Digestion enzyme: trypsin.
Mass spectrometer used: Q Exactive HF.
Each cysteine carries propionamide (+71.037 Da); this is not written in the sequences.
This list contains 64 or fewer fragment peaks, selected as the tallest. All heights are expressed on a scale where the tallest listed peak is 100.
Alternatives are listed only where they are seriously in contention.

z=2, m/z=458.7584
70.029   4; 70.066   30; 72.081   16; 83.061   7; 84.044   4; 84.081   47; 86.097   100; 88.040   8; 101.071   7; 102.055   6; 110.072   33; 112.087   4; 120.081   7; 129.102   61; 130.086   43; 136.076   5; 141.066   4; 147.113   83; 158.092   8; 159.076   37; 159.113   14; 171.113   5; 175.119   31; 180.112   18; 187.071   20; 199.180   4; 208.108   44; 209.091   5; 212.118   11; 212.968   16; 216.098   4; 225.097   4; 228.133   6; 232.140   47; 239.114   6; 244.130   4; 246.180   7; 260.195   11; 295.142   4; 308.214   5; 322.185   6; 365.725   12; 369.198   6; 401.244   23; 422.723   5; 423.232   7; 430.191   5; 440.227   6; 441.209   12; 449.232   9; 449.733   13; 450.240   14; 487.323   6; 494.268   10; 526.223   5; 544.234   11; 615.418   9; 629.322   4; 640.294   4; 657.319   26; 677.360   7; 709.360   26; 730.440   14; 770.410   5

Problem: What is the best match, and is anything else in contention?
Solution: DADKNIIK, 0.99

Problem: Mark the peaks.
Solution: Imm-K-NH3 84.08, Imm-L/I 86.10, a1 88.04, y1-H2O 129.10, y1-NH3 130.09, y1 147.11, a2 159.08, b2 187.07, int NI 228.13, int DK 244.13, y2 260.20, y5^2 308.21, y6^2 365.73, y7^2 401.24, b4 430.19, prec-NH3^2 450.24, y4 487.32, b5-H2O 526.22, b5 544.23, y5 615.42, a6 629.32, b6-NH3 640.29, b6 657.32, y6 730.44, b7 770.41

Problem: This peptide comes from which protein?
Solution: Isoleucine--tRNA ligase, cytoplasmic (IARS1, A0AAA9TK25), residues 388 to 395.

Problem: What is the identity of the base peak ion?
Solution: Identity of m/z 86.097: Imm-L/I - the immonium ion of leucine or isoleucine.

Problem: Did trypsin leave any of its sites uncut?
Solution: 1 skipped, after K4.

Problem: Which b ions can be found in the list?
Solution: b2, b4, b5, b6 and b7.